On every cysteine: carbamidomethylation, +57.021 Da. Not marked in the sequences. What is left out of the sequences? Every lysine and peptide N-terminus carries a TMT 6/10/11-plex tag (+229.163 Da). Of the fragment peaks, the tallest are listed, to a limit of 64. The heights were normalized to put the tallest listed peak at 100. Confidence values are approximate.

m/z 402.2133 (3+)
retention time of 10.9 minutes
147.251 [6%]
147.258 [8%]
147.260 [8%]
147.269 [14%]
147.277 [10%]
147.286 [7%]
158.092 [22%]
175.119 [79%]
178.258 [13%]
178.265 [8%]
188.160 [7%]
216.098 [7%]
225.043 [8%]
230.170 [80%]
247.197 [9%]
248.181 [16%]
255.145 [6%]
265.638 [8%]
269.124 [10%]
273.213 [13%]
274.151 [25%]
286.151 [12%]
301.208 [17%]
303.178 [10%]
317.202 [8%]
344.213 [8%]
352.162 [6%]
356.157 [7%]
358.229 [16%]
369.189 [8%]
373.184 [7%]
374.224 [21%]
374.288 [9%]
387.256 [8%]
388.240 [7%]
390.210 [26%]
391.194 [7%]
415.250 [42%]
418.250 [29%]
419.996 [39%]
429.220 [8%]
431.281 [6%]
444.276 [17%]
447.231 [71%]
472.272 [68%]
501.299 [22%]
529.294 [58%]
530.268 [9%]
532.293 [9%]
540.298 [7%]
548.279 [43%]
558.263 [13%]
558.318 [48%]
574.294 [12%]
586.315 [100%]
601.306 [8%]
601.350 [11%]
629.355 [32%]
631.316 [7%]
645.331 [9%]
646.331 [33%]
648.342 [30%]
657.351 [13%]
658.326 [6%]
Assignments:
mz,ion
175.119,y_1 +R
303.178,y_2 +Q
390.210,y_3 +S
447.231,y_4 +G
548.279,y_5 +T
301.208,b_1 +A
358.229,b_2 +G
415.250,b_3 +G
472.272,b_4 +G
529.294,b_5 +G
586.315,b_6 +G
657.351,b_7 +A
158.092,y_1-NH3
286.151,y_2-NH3
373.184,y_3-NH3
429.220,y_4-H2O
530.268,y_5-H2O
265.638,y_5-H2O++
601.306,y_6-H2O
658.326,y_7-H2O
273.213,a_1
387.256,a_3
444.276,a_4
501.299,a_5
558.318,a_6
629.355,a_7
216.098,internal SQ
230.170,cleaved tag
Hits:
  AGGGGGATGSQR (99%)
PTMs: only the fixed ones
Theoretical neutral mass: 1203.6159 Da
Mass error: +1.8 ppm
Explained intensity: 66%
Bonds covered: 11 of 11
Protein's organism: Cricetulus griseus
Precursor neutral mass: 1203.618 Da

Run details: The sample was taken from Cricetulus griseus. Digestion: trypsin. How were the spectra acquired? On Orbitrap Fusion Lumos, using HCD.